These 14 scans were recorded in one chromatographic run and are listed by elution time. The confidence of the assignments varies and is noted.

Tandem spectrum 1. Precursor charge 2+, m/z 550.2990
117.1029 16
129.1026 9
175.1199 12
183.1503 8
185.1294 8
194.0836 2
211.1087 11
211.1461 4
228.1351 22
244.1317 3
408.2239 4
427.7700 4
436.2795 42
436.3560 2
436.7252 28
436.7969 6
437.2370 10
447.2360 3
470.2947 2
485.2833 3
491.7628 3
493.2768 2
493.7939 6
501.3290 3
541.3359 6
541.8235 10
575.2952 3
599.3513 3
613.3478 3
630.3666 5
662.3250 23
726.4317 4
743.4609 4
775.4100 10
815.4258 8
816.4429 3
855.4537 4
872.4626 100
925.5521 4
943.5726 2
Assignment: VQPLSQSGQR (very high, 99%)
Annotation: y8 (872.4626), y6 (662.3250), b2 (228.1351), y1 (175.1199), b2-NH3 (211.1087), y7 (775.4100), PL-CO internal (183.1503), PL internal (211.1461), y9-H2O^2 (491.7628), y4 (447.2360), y5 (575.2952)

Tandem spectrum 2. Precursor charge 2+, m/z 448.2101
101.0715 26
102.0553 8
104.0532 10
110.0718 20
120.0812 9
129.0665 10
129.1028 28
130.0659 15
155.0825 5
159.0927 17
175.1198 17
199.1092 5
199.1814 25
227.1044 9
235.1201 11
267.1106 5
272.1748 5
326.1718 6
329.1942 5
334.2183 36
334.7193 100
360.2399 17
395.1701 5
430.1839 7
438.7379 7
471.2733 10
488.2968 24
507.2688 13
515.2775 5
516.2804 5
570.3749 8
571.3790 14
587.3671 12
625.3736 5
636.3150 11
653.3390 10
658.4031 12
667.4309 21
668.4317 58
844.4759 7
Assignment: AGMEFANR (very high, 98%)
Annotation: a2 (101.0715), y1 (175.1198), y4 (507.2688), y5 (636.3150), b2 (129.0665), imm M (104.0532), imm F (120.0812), imm E (102.0553)
Probable co-eluting peptide: GAEHPHLAQKPEVWAVQGKR/5 at m/z 448.45, with b4 (395.1701), y4 (488.2968), y6 (658.4031), y7 (844.4759)

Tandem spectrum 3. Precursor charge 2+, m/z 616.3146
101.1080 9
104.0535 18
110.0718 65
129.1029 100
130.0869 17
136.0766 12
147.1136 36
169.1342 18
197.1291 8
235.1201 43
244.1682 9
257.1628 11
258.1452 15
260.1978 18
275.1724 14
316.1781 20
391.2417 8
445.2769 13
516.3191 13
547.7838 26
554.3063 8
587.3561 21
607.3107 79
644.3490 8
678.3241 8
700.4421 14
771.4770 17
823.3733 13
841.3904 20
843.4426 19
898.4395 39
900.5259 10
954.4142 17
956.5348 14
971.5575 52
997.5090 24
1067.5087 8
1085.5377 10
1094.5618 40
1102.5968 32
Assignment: HPVGTGEYMLK (very high, 99%)
Annotation: y1-H2O (129.1029), parent-H2O^2 (607.3107), imm H (110.0718), b2 (235.1201), y10 (1094.5618), y8 (898.4395), y1 (147.1136), y10^2 (547.7838), y9 (997.5090), b3-H2O (316.1781), b8 (841.3904), imm M (104.0535), PV-CO internal (169.1342), y2 (260.1978), b9-H2O (954.4142), y1-NH3 (130.0869), VGT internal (258.1452), b8-H2O (823.3733), imm Y (136.0766), imm K (101.1080), PV internal (197.1291), b10-H2O (1067.5087), y4 (554.3063), y3 (391.2417), b7 (678.3241)
Probable co-eluting peptide: KMAEAIAAGIQK/2 at m/z 615.85, with y2 (275.1724), y4 (445.2769), y5 (516.3191), y6 (587.3561), b6 (644.3490), y7 (700.4421), y8 (771.4770), b9 (843.4426), y9 (900.5259), b10 (956.5348), y10 (971.5575), y11 (1102.5968)

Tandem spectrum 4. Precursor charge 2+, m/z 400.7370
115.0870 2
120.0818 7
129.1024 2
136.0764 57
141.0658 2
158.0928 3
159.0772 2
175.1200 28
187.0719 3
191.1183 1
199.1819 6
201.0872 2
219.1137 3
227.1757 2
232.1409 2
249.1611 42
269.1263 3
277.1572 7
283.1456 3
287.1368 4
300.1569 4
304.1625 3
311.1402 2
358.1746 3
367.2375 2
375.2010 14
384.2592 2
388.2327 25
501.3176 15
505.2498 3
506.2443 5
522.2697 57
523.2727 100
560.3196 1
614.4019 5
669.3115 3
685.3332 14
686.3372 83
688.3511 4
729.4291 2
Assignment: ADLIGVGR (very high, 99%)
Annotation: y1 (175.1200), y4 (388.2327), y5 (501.3176), y6 (614.4019), b3 (300.1569), y1-NH3 (158.0928), b2 (187.0719), y7 (729.4291), y2 (232.1409), a2 (159.0772)

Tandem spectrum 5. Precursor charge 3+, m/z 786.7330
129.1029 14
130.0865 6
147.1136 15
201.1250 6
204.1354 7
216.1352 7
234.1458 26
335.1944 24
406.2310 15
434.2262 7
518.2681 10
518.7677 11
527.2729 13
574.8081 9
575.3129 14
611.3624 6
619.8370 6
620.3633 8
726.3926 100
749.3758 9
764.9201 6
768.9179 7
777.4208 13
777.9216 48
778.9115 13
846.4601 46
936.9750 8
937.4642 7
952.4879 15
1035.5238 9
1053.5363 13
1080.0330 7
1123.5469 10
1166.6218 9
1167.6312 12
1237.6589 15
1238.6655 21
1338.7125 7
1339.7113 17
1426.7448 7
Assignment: ISGEVHRLPGYSNTNALDTEGK (low, 60%)
Annotation: y1 (147.1136), y1-H2O (129.1029), y17^2 (936.9750), y2 (204.1354), y4 (434.2262), b2 (201.1250), y1-NH3 (130.0865)
Probable co-eluting peptide: RGNIVADPETLATSK/2 at m/z 786.43, with y2 (234.1458), y3 (335.1944), y4 (406.2310), b6 (611.3624), y6 (620.3633), b7 (726.3926), y8 (846.4601), b9 (952.4879), b10 (1053.5363), b11 (1166.6218), b12 (1237.6589), b13 (1338.7125)

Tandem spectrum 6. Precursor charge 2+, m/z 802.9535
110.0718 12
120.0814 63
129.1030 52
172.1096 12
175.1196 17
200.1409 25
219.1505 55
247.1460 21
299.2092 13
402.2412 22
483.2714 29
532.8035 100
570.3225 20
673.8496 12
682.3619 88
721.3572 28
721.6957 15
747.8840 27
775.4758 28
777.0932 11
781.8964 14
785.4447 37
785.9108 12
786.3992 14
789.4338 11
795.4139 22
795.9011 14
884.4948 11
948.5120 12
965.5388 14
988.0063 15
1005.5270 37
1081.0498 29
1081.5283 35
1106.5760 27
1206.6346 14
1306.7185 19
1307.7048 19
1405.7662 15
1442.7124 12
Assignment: AKVTVTPEVELGAYK (high, 90%)
Annotation: y1-H2O (129.1030), y9 (1005.5270), y10 (1106.5760), b2 (200.1409), y13 (1405.7662), b3 (299.2092)

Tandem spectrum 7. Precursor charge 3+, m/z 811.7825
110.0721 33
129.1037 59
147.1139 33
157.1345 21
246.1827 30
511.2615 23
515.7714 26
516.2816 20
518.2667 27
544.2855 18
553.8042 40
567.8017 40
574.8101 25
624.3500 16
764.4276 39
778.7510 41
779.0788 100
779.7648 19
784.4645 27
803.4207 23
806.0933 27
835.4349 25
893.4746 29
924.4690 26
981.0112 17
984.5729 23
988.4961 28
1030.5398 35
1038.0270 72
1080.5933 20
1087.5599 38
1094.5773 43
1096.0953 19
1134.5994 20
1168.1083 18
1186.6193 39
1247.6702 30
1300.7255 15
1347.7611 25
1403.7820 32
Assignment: VPQDVDRNPIIVGHEFSGNIVK (high, 90%)
Annotation: y21^3 isotope (779.0788), b19^2 (1038.0270), y1-H2O (129.1037), b20^2 (1094.5773), y21^3 (778.7510), b10^2 (567.8017), y7 (764.4276), y11 (1186.6193), y10 (1087.5599), y9 (1030.5398), imm H (110.0721), y1 (147.1139), b13 (1403.7820), b11 (1247.6702), y2 (246.1827), y8 (893.4746), parent-NH3^3 (806.0933), b8 (924.4690), y9^2 (515.7714), b15^2 (835.4349), b9^2 (511.2615), b10 (1134.5994), y10^2 (544.2855), b18^2 (981.0112), b11^2 (624.3500)

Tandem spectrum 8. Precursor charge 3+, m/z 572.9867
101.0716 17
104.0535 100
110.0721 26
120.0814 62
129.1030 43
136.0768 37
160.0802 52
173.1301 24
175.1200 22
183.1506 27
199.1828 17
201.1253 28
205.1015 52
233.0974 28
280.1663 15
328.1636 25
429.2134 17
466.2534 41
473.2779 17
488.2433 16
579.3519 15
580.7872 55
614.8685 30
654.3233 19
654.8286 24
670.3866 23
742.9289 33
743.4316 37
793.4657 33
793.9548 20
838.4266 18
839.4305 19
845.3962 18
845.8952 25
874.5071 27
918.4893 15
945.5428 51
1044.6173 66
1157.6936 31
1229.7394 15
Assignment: MTGAQAIVASLKNEGVK (high, 90%)
Annotation: imm M (104.0535), y10 (1044.6173), a2 (205.1015), y9 (945.5428), y1-H2O (129.1030), y15^2 isotope (743.4316), y15^2 (742.9289), y16^2 (793.4657), y11 (1157.6936), y12^2 (614.8685), b2 (233.0974), y8 (874.5071), GAQA internal (328.1636), y13-NH3^2 (670.3866), imm Q (101.0716), KNEG internal (429.2134), y9^2 (473.2779), y11^2 (579.3519)

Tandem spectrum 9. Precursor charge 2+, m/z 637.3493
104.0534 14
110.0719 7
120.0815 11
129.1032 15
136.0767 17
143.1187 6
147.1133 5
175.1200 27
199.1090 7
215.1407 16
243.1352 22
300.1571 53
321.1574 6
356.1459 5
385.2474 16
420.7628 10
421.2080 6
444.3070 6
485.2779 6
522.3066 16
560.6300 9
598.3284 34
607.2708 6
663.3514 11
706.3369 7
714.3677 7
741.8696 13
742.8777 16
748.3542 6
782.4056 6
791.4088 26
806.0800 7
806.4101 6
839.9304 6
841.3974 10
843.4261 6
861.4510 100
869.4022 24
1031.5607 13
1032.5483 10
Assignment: IEGIPTPYLDR (very high, 99%)
Annotation: y7 (861.4510), b3 (300.1571), y1 (175.1200), b2 (243.1352), imm Y (136.0767), a2 (215.1407), y9 (1031.5607), y5 (663.3514), PT internal (199.1090)
Probable co-eluting peptide: MGFDRVYPPGTMPEEPIADLRR/4 at m/z 637.57, with y3 (444.3070), b5 (607.2708), b6 (706.3369), b7 (869.4022)

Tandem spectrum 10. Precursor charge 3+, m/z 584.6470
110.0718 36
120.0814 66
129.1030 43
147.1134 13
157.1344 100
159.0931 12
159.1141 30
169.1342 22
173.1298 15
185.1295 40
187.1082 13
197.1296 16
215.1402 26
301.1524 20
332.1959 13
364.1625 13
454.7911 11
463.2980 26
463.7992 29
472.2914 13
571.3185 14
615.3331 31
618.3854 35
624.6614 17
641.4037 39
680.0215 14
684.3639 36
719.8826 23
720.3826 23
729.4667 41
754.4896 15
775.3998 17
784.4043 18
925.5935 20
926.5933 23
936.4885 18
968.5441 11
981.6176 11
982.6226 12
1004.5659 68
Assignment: ALEAPEHPFMAIIGGAK (high, 90%)
Annotation: a2 (157.1344), y10 (1004.5659), imm F (120.0814), y1-H2O (129.1030), b2 (185.1295), imm H (110.0718), y13^2 (684.3639), y14^2 isotope (720.3826), y14^2 (719.8826), y15^2 (784.4043), y15-H2O^2 (775.3998), y11^2 (571.3185), PEH internal (364.1625), y1 (147.1134), y4 (332.1959)
Probable co-eluting peptide: SVNLLPNVLAK/2 at m/z 584.36, with b2 (187.1082), b3 (301.1524), y6 (641.4037), y7 (754.4896), y9 (981.6176)

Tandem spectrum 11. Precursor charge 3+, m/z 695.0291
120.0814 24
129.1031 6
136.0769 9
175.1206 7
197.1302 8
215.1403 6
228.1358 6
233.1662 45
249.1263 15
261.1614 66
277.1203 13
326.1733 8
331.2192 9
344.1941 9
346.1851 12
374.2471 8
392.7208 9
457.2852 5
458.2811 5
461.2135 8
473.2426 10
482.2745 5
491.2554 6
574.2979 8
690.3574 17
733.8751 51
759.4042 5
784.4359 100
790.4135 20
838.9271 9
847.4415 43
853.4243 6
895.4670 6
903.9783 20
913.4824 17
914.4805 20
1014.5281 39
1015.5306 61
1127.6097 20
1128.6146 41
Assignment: EFINLSSNNYLGLATDRR (high, 90%)
Annotation: y13^2 (733.8751), y15^2 (847.4415), imm F (120.0814), y14^2 (790.4135), y16^2 (903.9783), y12^2 (690.3574), a2 (249.1263), b2 (277.1203), y2 (331.2192), imm Y (136.0769), y15-NH3^2 (838.9271), y1 (175.1206), y16-NH3^2 (895.4670)
Probable co-eluting peptide: IFITEPLLDNGR/2 at m/z 694.39, with b2 (261.1614), y3 (346.1851), b3 (374.2471), y4 (461.2135), y5 (574.2979), y7 (784.4359), y8 (913.4824), y9 (1014.5281), y10 (1127.6097)

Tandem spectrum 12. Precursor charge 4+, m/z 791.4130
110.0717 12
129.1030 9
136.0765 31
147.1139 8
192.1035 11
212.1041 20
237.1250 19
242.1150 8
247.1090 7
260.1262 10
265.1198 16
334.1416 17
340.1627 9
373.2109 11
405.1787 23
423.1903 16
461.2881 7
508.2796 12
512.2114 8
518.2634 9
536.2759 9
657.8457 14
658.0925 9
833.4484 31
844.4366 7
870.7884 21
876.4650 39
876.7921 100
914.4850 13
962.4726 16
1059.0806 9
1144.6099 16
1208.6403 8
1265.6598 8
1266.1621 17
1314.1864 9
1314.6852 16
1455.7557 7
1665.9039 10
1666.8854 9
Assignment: YTSALPNQGDLSLHPIGTGPFMFKEWKK (high, 90%)
Annotation: y23^3 isotope (876.7921), y23^3 (876.4650), imm Y (136.0765), y14^2 (833.4484), b4-H2O (405.1787), PN internal (212.1041), a2 (237.1250), y22^2 isotope (1266.1621), b3-H2O (334.1416), b2 (265.1198), y23^2 isotope (1314.6852), y20^2 (1144.6099), b4 (423.1903), a5 (508.2796), imm H (110.0717), TSAL internal (373.2109), y14 (1665.9039), TSA internal (260.1262), b5-H2O (518.2634), y23^2 (1314.1864), y1-H2O (129.1030), PNQ internal (340.1627), b5 (536.2759), y21^2 (1208.6403), y22^2 (1265.6598), PNQGD internal (512.2114), TSA-H2O internal (242.1150), y1 (147.1139), y12 (1455.7557), b2-H2O (247.1090), y3 (461.2881)

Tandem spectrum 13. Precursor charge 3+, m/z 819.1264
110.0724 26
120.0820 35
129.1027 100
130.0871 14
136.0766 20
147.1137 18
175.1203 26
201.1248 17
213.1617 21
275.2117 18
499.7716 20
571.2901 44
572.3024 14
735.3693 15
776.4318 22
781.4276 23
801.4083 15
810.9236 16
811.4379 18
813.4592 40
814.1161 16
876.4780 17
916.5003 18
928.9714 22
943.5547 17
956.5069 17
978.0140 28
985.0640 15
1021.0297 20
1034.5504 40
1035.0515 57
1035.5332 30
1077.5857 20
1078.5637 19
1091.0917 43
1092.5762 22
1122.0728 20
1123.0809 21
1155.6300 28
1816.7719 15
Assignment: IREGDPLEIFVDREGEVILKK (high, 90%)
Annotation: y1-H2O (129.1027), b18^2 isotope (1035.0515), b5 (571.2901), b19^2 (1091.0917), b18^2 (1034.5504), parent-NH3^3 (813.4592), imm F (120.0820), b17^2 (978.0140), b7 (781.4276), y2 (275.2117), y1 (147.1137), y1-NH3 (130.0871)

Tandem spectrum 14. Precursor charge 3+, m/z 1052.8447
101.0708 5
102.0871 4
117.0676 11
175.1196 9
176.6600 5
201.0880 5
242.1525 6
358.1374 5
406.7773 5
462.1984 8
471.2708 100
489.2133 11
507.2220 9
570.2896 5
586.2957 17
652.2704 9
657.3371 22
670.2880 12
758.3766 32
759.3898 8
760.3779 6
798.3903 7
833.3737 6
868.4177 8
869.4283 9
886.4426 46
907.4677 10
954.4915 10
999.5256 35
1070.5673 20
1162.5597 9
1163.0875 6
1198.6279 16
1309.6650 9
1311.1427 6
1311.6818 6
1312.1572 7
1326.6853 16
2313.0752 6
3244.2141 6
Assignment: GYNTAYYQNSVVNNEIQQAIQTADPAQR (high, 90%)
Annotation: y4 (471.2708), y8 (886.4426), y9 (999.5256), y7 (758.3766), y6 (657.3371), y10 (1070.5673), y5 (586.2957), y12 (1326.6853), y11 (1198.6279), b6 (670.2880), b5-H2O (489.2133), y8-NH3 (869.4283), y12-NH3 (1309.6650), y1 (175.1196), b6-H2O (652.2704), b5 (507.2220), IQ internal (242.1525), NNE internal (358.1374), imm Q (101.0708)

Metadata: Sample: Acididesulfobacillus acetoxydans. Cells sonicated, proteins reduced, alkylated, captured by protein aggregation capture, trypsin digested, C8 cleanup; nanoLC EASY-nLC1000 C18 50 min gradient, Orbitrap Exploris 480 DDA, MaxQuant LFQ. Conditions of this sample: strain: DSM 29876; material: cells; medium: anoxic basal medium with glycerol and yeast extract; time: mid-exponential phase; treatment: nitrate as electron acceptor (20 mM nitrate). The proteins underwent trypsin digestion. Instrument: Orbitrap Exploris 480, HCD.